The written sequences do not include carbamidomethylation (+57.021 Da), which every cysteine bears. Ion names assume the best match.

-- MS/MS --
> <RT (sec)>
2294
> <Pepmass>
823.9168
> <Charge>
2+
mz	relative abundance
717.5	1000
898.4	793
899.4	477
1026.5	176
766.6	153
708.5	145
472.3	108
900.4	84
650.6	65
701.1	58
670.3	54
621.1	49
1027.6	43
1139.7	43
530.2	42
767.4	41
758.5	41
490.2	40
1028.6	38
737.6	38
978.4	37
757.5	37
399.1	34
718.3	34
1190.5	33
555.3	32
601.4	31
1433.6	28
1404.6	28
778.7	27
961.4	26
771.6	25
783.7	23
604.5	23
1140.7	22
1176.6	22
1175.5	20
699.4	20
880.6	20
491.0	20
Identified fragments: 472.3 y4, 601.4 y5 +E, 898.4 y8 +PSI, 1026.5 y9 +K, 1139.7 y10 +L, 650.6 y11++ +C, 766.6 y13++ +MT, 621.1 b5, 1175.5 b10, 880.6 y8-H2O, 490.2 b4-H2O, 899.4 y8 M+1, 1027.6 y9 M+1, 1140.7 y10 M+1
Assignment: DMTCLKPSIESPLR (confidence 99%)
Modified residues: only the fixed ones
Molecular formula: C69H119N19O23S2
Intensity explained: 51%
Backbone bonds with an ion: 7 of 13
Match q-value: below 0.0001
Protein match: Matrix-remodeling-associated protein 5 (MXRA5, Q9NR99)
Protein positions: 272-285
Protein's organism: Homo sapiens

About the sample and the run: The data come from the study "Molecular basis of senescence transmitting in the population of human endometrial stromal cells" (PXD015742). The biological material was derived from Homo sapiens. Experimental condition: strain: endometrial stromal cells from menstrual blood; material: conditioned medium (secretome); treatment: sublethal H2O2 oxidative stress (senescent); time: 7 days after oxidative stress; medium: serum-free DMEM/F12, 16 h conditioning. Enzyme: trypsin. Data were collected on LTQ Orbitrap Velos. Fragment m/z values are accurate only to about 0.5.